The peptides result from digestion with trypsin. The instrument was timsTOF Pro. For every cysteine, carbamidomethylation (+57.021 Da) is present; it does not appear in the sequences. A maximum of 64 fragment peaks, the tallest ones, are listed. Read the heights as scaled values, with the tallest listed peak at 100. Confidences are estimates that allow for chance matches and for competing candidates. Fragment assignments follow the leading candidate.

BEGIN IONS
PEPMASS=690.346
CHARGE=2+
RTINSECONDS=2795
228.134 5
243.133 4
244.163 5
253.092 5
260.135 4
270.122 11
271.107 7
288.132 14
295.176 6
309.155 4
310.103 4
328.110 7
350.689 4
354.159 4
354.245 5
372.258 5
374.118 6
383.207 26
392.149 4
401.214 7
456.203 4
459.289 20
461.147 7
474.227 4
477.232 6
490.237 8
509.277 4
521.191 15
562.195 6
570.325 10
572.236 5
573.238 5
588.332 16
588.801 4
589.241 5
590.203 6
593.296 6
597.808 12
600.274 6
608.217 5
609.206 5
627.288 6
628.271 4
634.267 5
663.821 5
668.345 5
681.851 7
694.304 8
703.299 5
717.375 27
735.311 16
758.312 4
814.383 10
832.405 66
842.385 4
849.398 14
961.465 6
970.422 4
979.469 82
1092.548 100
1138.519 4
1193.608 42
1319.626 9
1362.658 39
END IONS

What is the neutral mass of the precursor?
A neutral mass of 1378.677 Da follows from (m/z − 1.00728) × 2.

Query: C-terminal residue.
Residue: lysine (K).

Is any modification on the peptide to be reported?
No, none to report.

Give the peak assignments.
244.163 = y2+ | 260.135 = a2+ | 270.122 = b2-H2O+ | 288.132 = b2+ | 354.245 = y3-H2O+ | 372.258 = y3+ | 374.118 = internal DEE | 383.207 = b3-H2O+ | 401.214 = b3+ | 459.289 = y4+ | 461.147 = internal DEES | 477.232 = internal TLFD | 490.237 = y8++ | 570.325 = y5-H2O+ | 588.332 = y5+ | 717.375 = y6+ | 814.383 = y7-H2O+ | 832.405 = y7+ | 961.465 = y8-H2O+ | 979.469 = y8+ | 1092.548 = y9+ | 1193.608 = y10+

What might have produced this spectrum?
WTLFDEESKPK, 0.99